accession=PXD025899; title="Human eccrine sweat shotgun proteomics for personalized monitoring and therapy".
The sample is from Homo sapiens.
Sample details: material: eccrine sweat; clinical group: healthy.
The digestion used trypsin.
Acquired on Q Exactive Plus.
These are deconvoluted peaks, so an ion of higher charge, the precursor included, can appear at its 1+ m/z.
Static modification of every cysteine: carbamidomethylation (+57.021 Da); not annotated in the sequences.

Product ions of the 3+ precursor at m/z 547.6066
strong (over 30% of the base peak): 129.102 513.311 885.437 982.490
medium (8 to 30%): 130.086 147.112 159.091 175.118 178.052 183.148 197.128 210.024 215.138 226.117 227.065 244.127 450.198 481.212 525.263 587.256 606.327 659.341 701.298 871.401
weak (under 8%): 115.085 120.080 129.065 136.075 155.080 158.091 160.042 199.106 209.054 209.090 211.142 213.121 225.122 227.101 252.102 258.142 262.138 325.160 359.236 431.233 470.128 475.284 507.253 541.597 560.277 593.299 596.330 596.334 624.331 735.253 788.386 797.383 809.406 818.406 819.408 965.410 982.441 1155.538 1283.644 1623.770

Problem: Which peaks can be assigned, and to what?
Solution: y1 147.112 | y2 262.138 | y4 450.198 | y5 587.256 | y6 701.298 | y8 871.401 | y11 1155.538 | y12 1283.644 | y1-H2O 129.102 | y1-NH3 130.086 | y2-H2O 244.127 | y9-NH3 982.441 | b2-H2O 225.122 | b5-H2O 525.263 | b6-H2O 624.331 | b8-H2O 809.406 | a2 215.138 | parent-H2O^3+ 541.597

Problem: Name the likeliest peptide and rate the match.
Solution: ELDKGVQGLNHGMDK - very high

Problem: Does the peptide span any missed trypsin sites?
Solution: Missed cleavage count: 1; located after K4.

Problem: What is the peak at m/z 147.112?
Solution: m/z 147.112 is identified as y1, representing the last residue (K), charge 1+.